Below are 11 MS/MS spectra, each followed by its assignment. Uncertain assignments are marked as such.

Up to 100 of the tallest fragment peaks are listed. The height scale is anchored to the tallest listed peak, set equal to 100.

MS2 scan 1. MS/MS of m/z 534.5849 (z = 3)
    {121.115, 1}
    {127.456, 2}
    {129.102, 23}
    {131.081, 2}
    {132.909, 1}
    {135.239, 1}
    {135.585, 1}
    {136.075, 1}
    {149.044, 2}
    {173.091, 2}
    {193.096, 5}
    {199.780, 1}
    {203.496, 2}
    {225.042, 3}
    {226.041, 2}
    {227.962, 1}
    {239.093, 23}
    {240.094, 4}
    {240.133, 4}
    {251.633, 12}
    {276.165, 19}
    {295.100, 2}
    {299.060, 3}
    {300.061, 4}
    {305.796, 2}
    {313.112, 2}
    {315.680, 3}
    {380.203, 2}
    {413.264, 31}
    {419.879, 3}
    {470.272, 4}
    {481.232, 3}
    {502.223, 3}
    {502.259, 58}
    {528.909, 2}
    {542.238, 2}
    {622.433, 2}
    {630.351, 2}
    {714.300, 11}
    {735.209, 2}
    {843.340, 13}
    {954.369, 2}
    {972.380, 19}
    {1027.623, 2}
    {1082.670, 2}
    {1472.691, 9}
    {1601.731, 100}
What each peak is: y_4^2 at 251.633, y_2 at 276.165, y_5^2 at 315.680, y_6^2 at 380.203, b_4 at 502.223, y_4 at 502.259, p-17^3 at 528.909, y_5 at 630.351, b_6 at 714.300, b_7 at 843.340, b_8-18 at 954.369, b_8 at 972.380, y_12 at 1472.691, p at 1601.731
Match: [+42.0106]-SSERPDEEKPETR
How sure: firm
Mods: acetylation on the N-terminus | Mass error: -0.0 ppm | Bond coverage: 7 of 12 | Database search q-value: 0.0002

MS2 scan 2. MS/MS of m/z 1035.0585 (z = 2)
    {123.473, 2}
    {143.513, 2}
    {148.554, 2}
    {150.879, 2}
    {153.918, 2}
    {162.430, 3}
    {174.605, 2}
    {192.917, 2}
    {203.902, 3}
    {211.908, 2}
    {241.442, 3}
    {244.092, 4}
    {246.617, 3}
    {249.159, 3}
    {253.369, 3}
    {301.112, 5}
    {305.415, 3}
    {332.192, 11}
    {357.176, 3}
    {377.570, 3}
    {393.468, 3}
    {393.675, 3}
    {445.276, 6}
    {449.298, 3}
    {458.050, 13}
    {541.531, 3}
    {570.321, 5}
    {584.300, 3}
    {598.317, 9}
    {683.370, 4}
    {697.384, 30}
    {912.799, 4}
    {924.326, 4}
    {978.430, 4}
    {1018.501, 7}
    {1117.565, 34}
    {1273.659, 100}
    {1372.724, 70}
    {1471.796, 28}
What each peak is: DQ internal at 244.092, GDQ internal at 301.112, y_3 at 332.192, b_4 at 357.176, y_4 at 445.276, a_6 at 570.321, b_6 at 598.317, b_7 at 697.384, y_9 at 1018.501, y_10 at 1117.565, y_12 at 1273.659, y_13 at 1372.724, y_14 at 1471.796
Match: ALGDQLVVGVVSDEEIIANK
How sure: good
Mods: none | Mass error: -1.3 ppm | Bond coverage: 8 of 19 | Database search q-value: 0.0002

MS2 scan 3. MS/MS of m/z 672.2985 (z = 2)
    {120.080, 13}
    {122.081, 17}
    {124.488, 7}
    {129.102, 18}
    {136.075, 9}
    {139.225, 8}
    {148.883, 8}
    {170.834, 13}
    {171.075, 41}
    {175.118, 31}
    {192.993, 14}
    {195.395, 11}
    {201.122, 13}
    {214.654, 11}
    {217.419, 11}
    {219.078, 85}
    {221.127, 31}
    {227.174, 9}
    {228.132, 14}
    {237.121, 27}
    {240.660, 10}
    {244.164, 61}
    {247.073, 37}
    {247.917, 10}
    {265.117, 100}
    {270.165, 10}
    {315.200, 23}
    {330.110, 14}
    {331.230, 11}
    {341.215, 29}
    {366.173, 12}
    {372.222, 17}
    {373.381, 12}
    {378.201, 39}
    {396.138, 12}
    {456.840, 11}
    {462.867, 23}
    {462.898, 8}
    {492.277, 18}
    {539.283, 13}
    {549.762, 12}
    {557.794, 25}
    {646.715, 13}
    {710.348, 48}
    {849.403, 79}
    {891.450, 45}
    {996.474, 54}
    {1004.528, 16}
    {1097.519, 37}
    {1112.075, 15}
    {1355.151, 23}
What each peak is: Imm-F at 120.080, y_1-18 at 129.102, Imm-Y at 136.075, y_2-17 at 201.122, a_2 at 219.078, b_2 at 247.073, y_3 at 315.200, b_3-18 at 330.110, y_4 at 372.222, y_8 at 849.403, y_9 at 996.474, y_10 at 1097.519
Match: DMTFENYAGPAK
How sure: good
Mods: none | Mass error: -2.9 ppm | Bond coverage: 5 of 11 | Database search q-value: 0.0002

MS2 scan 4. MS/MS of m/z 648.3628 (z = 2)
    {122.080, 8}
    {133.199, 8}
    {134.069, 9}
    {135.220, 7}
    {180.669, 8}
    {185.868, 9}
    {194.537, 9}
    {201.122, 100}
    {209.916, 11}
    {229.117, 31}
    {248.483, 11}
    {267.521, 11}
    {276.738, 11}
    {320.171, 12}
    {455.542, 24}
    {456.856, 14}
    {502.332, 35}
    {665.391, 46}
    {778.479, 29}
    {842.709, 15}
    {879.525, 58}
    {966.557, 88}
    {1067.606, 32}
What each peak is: a_2 at 201.122, b_2 at 229.117, y_4 at 502.332, y_5 at 665.391, y_6 at 778.479, y_7 at 879.525, y_8 at 966.557, y_9 at 1067.606
Match: DLTSTLYTLLR
How sure: firm
Mods: none | Mass error: -1.7 ppm | Bond coverage: 6 of 10 | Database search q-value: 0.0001

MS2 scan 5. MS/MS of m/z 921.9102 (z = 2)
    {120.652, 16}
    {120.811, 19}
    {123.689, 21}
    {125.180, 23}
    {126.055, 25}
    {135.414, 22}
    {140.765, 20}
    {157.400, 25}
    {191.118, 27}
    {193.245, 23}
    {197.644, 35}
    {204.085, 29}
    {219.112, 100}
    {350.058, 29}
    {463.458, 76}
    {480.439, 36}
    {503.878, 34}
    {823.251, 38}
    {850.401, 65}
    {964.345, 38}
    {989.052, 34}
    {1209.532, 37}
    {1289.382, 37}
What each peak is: a_2 at 191.118, b_2 at 219.112, y_7 at 850.401, y_10 at 1209.532
Match: FAASQETEENGFQQEK
How sure: tentative

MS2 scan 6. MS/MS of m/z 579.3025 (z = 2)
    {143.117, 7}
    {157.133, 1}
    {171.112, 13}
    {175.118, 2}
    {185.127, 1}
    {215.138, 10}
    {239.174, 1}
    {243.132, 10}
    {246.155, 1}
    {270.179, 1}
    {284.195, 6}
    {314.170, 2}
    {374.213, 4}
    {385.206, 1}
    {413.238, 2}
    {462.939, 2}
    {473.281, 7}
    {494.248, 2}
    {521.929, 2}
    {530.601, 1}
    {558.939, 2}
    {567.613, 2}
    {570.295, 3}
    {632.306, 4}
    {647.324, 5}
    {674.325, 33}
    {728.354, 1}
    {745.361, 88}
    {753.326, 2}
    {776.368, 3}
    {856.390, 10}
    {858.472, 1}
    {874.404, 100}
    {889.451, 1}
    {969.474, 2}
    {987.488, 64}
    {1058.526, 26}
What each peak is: a_1 at 143.117, b_1 at 171.112, IT internal at 215.138, b_2 at 284.195, y_8^2 at 494.248, p-18^2 at 570.295, y_7-18 at 856.390, y_7 at 874.404, y_8-18 at 969.474, y_8 at 987.488
Match: [+42.0106]-KITETHMQK
How sure: tentative
Other candidates: [+42.0106]-KIETTHMQK - speculative
These differ by one swap of neighbours.

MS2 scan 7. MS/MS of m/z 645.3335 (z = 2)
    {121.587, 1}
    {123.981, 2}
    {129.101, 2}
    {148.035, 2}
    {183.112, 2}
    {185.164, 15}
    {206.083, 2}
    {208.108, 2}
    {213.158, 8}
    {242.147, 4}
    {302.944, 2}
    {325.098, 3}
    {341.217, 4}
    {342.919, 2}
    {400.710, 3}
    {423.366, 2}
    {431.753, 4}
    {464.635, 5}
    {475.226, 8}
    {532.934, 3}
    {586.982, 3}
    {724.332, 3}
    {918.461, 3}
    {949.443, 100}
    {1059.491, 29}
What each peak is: a_2 at 185.164, b_2 at 213.158, IQ internal at 242.147, b_3 at 341.217, y_8^2 at 475.226, y_6 at 724.332, y_8 at 949.443, y_9-18 at 1059.491
Match: VIQPQSNYGQR
How sure: good
Mods: none | Mass error: +0.0 ppm | Bond coverage: 3 of 10 | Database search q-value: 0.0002

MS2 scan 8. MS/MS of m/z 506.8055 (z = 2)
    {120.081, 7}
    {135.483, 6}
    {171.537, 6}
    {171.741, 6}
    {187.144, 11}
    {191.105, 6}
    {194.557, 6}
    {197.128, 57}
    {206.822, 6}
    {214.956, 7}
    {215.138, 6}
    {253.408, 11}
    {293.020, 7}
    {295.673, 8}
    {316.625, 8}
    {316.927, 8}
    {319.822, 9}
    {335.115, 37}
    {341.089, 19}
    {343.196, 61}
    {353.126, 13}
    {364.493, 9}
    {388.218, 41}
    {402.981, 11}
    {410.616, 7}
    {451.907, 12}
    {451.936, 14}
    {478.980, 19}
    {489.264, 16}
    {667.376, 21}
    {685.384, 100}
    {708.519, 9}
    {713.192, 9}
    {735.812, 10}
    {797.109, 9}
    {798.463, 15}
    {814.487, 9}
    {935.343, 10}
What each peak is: a_2 at 187.144, b_2-18 at 197.128, b_2 at 215.138, y_7^2 at 343.196, y_4 at 388.218, y_5 at 489.264, y_7-18 at 667.376, y_7 at 685.384, y_8 at 798.463
Match: LTLPVTPGSK
How sure: good
Mods: none | Mass error: +0.0 ppm | Bond coverage: 4 of 9 | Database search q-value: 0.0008

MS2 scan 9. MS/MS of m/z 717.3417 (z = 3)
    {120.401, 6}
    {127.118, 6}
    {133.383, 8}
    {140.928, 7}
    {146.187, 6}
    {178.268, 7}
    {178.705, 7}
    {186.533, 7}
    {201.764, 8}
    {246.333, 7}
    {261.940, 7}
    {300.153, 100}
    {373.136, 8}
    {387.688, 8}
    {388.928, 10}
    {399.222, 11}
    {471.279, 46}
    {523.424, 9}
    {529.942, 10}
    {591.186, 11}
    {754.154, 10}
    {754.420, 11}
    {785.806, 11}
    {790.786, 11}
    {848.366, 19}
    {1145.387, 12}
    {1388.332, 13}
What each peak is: b_3 at 300.153, y_6^2 at 387.688, b_4 at 399.222, b_8 at 754.420
Match: GLEVAVANLQDYCNELENR
How sure: tentative

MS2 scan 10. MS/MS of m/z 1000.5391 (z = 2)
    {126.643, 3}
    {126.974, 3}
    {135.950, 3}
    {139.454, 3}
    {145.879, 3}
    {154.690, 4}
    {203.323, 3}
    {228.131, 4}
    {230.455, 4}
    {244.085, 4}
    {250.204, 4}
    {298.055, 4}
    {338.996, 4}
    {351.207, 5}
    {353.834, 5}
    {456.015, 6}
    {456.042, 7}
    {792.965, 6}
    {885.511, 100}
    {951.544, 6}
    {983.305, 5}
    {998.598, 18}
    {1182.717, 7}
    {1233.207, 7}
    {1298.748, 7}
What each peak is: y_9 at 885.511, y_10 at 998.598, y_12 at 1182.717
Match: EFPVTEDALLPVGTSLGVR
How sure: tentative

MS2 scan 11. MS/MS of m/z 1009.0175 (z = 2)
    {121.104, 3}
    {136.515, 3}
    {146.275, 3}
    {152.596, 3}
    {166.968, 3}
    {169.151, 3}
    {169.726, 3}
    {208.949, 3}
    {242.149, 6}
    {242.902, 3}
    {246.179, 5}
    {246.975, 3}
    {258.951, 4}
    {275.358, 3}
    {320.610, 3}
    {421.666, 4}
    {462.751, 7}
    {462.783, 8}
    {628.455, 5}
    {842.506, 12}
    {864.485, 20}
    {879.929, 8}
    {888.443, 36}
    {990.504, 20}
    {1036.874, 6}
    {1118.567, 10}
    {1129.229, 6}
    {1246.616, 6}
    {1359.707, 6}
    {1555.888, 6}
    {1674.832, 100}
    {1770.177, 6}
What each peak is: b_2 at 242.149, y_2 at 246.179, y_17-17^2 at 879.929, y_17^2 at 888.443, y_10 at 990.504, y_11 at 1118.567, y_12 at 1246.616, y_13 at 1359.707, y_16 at 1674.832
Match: IQTPSMLQQDATVTAGEVK
How sure: good
Mods: none | Mass error: +0.3 ppm | Bond coverage: 7 of 18 | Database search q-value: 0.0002

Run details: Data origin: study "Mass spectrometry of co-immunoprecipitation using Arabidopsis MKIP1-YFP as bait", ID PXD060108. Species sampled: Arabidopsis thaliana. Digestion of the proteins employed trypsin. Measured on Q Exactive. Where isotope peaks gave a fragment's charge, it was converted to its singly charged m/z.